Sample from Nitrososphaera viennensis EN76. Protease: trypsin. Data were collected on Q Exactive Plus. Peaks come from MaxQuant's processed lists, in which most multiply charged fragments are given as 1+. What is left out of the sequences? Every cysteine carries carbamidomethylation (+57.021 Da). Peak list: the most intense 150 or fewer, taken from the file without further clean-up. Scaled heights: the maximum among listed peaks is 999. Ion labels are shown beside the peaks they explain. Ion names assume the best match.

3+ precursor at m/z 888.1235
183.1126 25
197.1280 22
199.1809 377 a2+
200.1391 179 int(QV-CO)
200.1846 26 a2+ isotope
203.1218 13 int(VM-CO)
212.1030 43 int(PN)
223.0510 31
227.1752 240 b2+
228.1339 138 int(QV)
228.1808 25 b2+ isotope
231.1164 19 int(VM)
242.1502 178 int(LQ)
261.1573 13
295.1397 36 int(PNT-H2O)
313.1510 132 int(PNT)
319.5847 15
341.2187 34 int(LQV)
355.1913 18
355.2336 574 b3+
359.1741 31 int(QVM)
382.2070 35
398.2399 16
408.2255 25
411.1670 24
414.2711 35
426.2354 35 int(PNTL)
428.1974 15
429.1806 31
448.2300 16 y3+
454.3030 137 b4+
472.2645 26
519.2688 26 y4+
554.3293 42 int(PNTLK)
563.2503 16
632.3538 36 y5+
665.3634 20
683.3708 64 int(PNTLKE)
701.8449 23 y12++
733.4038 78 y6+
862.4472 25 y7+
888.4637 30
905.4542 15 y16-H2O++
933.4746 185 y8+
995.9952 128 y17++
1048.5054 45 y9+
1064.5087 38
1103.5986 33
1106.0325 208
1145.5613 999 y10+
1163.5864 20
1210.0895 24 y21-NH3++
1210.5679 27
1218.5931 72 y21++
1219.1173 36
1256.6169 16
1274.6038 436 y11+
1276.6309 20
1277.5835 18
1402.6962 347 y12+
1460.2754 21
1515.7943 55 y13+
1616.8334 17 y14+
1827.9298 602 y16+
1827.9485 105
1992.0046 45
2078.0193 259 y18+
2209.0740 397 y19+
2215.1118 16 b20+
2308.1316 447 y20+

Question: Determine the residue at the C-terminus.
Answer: That is arginine (R).

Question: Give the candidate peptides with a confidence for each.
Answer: {"ILQVMSYPNTLKEPDAETLACLR": "99%"}

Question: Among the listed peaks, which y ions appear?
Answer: y3, y4, y5, y6, y7, y8, y9, y10, y11, y12, y13, y14, y16, y17, y18, y19, y20 and y21.